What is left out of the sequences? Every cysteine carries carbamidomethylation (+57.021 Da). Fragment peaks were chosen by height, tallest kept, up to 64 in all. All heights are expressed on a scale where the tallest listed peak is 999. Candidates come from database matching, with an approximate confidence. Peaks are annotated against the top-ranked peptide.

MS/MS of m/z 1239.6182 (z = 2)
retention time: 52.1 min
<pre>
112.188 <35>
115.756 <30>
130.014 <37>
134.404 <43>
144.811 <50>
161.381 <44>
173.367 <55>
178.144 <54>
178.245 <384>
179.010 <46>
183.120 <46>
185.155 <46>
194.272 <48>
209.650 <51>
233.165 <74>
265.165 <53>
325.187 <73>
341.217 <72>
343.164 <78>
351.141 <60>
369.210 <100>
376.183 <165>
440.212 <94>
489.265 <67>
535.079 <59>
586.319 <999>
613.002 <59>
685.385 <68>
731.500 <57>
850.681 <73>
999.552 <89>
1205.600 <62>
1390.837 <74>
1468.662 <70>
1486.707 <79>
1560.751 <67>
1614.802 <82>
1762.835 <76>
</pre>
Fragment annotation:
mz,ion
376.183,y3+
489.265,y4+
586.319,y5+
685.385,y6+
999.552,y9+
1486.707,y13+
1762.835,y15+
233.165,a2+
325.187,int. PLN
369.210,int. PTGL
440.212,int. PLND
Call: FLSPTGLYLENEDSLNVPLNDK
P(correct): 90%
Competing matches: none in contention
Modifications: none | Elemental formula: C111H172N26O38 | Mass error: -4.3 ppm | Bond coverage: 7 of 21 | Measured neutral mass: 2477.222 Da | Order not fixed by the main ion series: F1-L7, Y8-L9, E10-D13, S14-N16, N20-K22

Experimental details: Source organism: Prevotella intermedia ATCC 25611 = DSM 20706. Cleaved with trypsin. Instrument = Orbitrap Fusion Lumos; fragmentation = HCD.